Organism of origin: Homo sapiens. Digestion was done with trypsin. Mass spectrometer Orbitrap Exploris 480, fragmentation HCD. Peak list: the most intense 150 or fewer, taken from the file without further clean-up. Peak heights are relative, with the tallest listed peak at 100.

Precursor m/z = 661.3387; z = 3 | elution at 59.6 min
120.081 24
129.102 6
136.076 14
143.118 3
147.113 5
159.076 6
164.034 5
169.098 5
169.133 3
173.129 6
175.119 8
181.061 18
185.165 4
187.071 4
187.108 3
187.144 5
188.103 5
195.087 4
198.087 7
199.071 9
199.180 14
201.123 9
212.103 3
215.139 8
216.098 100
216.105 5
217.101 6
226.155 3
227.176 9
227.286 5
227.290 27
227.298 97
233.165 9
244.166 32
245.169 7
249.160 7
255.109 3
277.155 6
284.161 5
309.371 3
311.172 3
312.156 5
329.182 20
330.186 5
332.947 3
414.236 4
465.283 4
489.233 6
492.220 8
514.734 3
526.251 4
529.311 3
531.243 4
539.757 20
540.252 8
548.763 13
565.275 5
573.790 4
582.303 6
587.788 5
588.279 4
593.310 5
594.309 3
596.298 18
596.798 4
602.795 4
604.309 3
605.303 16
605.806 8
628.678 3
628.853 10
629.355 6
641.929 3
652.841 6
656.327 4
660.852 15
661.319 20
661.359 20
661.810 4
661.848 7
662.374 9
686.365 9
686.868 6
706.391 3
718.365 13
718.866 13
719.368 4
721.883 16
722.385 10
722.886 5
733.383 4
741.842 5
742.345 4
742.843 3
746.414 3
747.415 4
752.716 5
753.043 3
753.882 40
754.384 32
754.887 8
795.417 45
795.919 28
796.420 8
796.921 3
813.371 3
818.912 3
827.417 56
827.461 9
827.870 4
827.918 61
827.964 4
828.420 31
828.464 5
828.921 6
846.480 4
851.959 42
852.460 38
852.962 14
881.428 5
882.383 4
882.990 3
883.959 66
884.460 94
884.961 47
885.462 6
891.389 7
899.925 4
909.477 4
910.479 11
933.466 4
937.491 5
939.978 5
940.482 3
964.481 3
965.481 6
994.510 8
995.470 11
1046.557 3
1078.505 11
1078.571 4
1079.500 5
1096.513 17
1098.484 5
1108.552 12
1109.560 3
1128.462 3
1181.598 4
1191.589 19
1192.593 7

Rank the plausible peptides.
SQLFADLSREELTAVM[Oxidation]R
Reliability: 0.99

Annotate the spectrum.
216.098 (b2); 884.460 (y15++ isotope); 883.959 (y15++); 827.918 (y14++ isotope); 827.417 (y14++); 884.961 (y15++ 2nd isotope); 795.417 (y14-CH4SO++); 851.959 (y15-CH4SO++); 753.882 (y13++); 852.460 (y15-CH4SO++ isotope); 754.384 (y13++ isotope); 828.420 (y14++ 2nd isotope); 795.919 (y14-CH4SO++ isotope); 120.081 (imm(F)); 329.182 (b3); 721.883 (y13-CH4SO++); 852.962 (y15-CH4SO++ 2nd isotope); 718.866 (y12++ isotope); 718.365 (y12++); 722.385 (y13-CH4SO++ isotope); 199.071 (b2-NH3); 686.365 (y12-CH4SO++); 796.420 (y14-CH4SO++ 2nd isotope); 754.887 (y13++ 2nd isotope); 175.119 (y1); 198.087 (b2-H2O); 217.101 (b2 isotope); 885.462 (y15++ 3rd isotope); 828.921 (y14++ 3rd isotope); 686.868 (y12-CH4SO++ isotope); 593.310 (y5); 330.186 (b3 isotope); 722.886 (y13-CH4SO++ 2nd isotope); 188.103 (a2); 312.156 (b3-NH3); 719.368 (y12++ 2nd isotope); 594.309 (y5 isotope); 604.309 (y10++); 964.481 (y8); 796.921 (y14-CH4SO++ 3rd isotope); 529.311 (y5-CH4SO); 706.391 (y6); 311.172 (b3-H2O)

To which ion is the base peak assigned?
Peak at m/z 216.098, assigned b2: the first 2 residues (SQ), charge 1+.

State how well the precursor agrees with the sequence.
The calculated m/z is 661.3386, so the error is +0.2 ppm.